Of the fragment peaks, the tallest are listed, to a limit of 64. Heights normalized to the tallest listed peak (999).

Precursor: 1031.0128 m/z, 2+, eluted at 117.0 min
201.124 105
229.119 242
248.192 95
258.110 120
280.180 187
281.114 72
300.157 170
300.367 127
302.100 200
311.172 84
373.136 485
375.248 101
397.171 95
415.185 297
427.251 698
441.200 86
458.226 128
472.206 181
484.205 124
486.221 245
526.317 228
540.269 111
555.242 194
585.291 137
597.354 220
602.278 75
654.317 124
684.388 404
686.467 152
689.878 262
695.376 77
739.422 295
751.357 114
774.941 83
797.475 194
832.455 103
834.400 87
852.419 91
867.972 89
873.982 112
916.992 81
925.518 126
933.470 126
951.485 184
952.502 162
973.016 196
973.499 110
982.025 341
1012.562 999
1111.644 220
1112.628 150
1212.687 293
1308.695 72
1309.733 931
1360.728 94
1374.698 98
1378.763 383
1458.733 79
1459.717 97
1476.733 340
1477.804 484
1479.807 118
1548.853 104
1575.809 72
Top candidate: LDADAVS(ph)PTVSQLSAVFEK(+4)
Reliability: 0.99
Mods: phosphorylation on S7 and a SILAC label on K19
Formula: C87H138[2H]4N21O34P
Mass error: +4.5 ppm
Intensity explained: 78%
Bonds covered: 16 of 18
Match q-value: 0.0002
From protein: Neurabin-2 (PPP1R9B, Q96SB3)
Location: 199-217
Measured neutral mass: 2060.011 Da
Order not shown by the fragments: L1-D2, E18-K19
Fragment ions: 201.12: a2; 229.12: b2; 258.11: internal ADA; 280.18: y2; 300.16: b3; 302.10: internal DAD; 373.14: internal DADA; 397.17: b4-H2O; 415.19: b4; 427.25: y3; 458.23: a5; 486.22: b5; 526.32: y4; 585.29: b6; 597.35: y5; 654.32: b7-H3PO4; 684.39: y6; 689.88: y13-H3PO4++; 739.42: y14-H3PO4++; 751.36: b8-H3PO4; 774.94: y15-H3PO4++; 797.48: y7; 832.46: y16-H3PO4++; 852.42: b9-H3PO4; 867.97: y17-H3PO4++; 925.52: y8; 951.49: b10-H3PO4; 982.03: p-H3PO4++; 1012.56: y9; 1111.64: y10; 1212.69: y11; 1309.73: y12; 1378.76: y13-H3PO4; 1458.73: y13-H2O; 1459.72: y13-NH3; 1476.73: y13; 1477.80: y14-H3PO4; 1548.85: y15-H3PO4; 1575.81: y14

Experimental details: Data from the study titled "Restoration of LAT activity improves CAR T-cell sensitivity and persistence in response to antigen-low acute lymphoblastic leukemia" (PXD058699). This sample is of Homo sapiens origin. The sample: strain: Jurkat (CD22BBz CAR clone) co-incubated with NALM6; material: cells; time: 15 min co-incubation; extract: phosphopeptides (TiO2 and Fe-NTA enrichment); fraction: high pH fraction 6. Cleaved with trypsin. Fragmentation: HCD; instrument: Q Exactive HF-X.